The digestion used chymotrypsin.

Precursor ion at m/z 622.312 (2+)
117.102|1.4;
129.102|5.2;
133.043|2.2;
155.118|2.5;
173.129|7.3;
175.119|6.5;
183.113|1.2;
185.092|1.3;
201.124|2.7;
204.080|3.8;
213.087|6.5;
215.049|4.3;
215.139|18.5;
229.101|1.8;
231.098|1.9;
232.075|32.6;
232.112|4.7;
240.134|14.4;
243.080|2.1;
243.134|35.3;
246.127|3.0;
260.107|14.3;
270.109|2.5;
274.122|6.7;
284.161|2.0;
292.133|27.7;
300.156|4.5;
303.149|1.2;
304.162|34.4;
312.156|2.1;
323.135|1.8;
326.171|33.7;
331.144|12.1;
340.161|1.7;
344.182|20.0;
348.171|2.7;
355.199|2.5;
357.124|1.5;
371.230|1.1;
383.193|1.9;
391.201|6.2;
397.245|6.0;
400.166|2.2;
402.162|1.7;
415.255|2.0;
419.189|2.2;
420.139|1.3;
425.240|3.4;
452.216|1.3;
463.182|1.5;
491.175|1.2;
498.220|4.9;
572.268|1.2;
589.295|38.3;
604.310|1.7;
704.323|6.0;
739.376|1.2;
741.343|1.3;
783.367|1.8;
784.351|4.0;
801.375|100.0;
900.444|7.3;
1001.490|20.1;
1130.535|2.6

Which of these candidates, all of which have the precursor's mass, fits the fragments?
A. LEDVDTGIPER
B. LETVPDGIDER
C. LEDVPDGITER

Choice B, LETVPDGIDER.

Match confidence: very strong
Ions assigned: {"int. TV-CO": 173.129, "y1": 175.119, "int. TV-H2O": 183.113, "int. PD-CO": 185.092, "int. TV": 201.124, "int. PD": 213.087, "a2": 215.139, "int. ET": 231.098, "b2": 243.134, "int. PDG": 270.109, "y2": 304.162, "int. VPD": 312.156, "b3-H2O": 326.171, "b3": 344.182, "int. PDGI": 383.193, "y3-NH3": 402.162, "y3": 419.189, "b4-H2O": 425.240, "int. PDGID": 498.220, "y5-NH3": 572.268, "y5": 589.295, "y6": 704.323, "y7-H2O": 783.367, "y7-NH3": 784.351, "y7": 801.375, "y8": 900.444, "y9": 1001.490, "y10": 1130.535}